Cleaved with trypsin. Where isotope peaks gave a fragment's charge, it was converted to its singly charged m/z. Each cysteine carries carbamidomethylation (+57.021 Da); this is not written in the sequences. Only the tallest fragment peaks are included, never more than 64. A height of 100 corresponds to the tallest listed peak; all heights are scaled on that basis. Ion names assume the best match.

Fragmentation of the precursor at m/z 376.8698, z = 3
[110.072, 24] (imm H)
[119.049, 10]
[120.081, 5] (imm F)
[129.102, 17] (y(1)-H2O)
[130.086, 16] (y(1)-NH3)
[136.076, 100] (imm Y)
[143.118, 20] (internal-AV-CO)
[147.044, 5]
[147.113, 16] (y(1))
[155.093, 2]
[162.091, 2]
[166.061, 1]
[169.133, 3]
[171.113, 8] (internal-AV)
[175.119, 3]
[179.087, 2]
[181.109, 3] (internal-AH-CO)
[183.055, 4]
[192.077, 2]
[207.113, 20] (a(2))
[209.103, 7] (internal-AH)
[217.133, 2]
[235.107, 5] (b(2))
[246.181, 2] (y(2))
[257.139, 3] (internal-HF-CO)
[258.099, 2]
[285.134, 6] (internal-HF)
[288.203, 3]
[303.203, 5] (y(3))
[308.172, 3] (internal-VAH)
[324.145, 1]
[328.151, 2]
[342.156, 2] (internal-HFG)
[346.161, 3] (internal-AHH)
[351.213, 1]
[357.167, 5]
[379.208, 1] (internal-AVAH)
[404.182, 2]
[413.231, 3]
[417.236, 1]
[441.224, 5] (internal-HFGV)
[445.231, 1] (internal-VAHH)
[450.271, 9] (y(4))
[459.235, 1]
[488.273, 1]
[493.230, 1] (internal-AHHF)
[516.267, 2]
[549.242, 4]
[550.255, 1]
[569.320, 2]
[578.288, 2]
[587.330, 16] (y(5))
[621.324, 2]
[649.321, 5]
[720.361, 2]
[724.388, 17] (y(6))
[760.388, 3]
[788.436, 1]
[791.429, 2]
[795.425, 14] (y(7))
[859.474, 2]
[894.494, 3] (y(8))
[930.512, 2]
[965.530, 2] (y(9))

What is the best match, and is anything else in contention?
YAVAHHFGVK
Reliability: confident

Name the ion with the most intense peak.
That's imm Y at m/z 136.076, in other words the immonium ion of tyrosine.

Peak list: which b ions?
b2.

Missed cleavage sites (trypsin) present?
Missed sites: 0.